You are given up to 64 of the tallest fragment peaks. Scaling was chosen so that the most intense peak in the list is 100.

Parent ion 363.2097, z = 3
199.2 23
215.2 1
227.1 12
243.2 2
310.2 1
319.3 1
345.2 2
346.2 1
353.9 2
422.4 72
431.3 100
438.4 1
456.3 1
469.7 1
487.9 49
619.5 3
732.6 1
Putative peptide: IIEIYHATK, near certain
Elemental formula: C51H82N12O14
Mass error: -0.1 ppm
Matched intensity: 95%
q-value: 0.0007
Stretches of unproven order: E3-I4, H6-K9
Labelled peaks: 199.2 a2; 227.1 b2; 422.4 y7-H2O++; 431.3 y7++; 456.3 y4; 487.9 y8++; 619.5 y5

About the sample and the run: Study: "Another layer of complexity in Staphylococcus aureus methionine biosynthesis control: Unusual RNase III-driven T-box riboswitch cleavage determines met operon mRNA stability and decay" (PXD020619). This sample is of Staphylococcus aureus subsp. aureus str. Newman origin. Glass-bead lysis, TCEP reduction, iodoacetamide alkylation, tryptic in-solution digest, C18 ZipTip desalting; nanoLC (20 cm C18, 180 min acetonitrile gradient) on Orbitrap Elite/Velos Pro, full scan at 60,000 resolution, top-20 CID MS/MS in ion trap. Experimental condition: strain: Newman; material: cells; medium: chemically defined medium without methionine; treatment: methionine addition after methionine deprivation; dose: 10 mM methionine. The proteins underwent trypsin digestion. Low-resolution MS/MS; allow 0.5 m/z on fragment masses.